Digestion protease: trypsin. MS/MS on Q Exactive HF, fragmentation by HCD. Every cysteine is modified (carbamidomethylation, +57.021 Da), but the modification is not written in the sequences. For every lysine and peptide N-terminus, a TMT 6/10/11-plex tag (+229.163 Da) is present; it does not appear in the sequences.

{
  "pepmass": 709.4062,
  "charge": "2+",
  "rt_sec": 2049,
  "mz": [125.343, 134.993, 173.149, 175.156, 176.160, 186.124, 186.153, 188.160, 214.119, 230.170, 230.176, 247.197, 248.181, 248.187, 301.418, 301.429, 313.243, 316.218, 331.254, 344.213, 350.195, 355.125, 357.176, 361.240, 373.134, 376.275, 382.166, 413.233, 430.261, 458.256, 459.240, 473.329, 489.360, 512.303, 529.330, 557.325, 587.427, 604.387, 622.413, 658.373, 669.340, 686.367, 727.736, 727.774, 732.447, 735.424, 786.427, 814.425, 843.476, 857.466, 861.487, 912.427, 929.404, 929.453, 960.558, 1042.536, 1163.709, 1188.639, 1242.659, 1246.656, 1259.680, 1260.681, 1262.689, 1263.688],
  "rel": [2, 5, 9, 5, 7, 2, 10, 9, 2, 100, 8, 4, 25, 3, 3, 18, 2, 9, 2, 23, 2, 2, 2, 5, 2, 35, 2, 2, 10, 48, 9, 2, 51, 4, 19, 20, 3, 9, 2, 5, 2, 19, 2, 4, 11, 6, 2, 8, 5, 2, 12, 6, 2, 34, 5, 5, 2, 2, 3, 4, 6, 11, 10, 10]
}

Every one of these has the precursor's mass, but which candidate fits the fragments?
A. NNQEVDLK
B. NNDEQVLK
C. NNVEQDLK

C. Ion types: b and y; matched: 9 for A, 7 for B and 13 for C.

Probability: 99%
Identified fragments: 186.12 is int NV-28, 214.12 is int NV, 230.17 is intact tag, 316.22 is a1, 344.21 is b1, 355.13 is int EQD-18, 357.18 is int VEQ, 373.13 is int EQD, 376.28 is y1, 430.26 is a2, 458.26 is b2, 489.36 is y2, 529.33 is a3, 557.33 is b3, 604.39 is y3, 658.37 is a4, 669.34 is b4-17, 686.37 is b4, 732.45 is y4, 786.43 is a5, 814.43 is b5, 843.48 is y5-18, 861.49 is y5, 912.43 is b6-17, 929.45 is b6, 960.56 is y6, 1042.54 is b7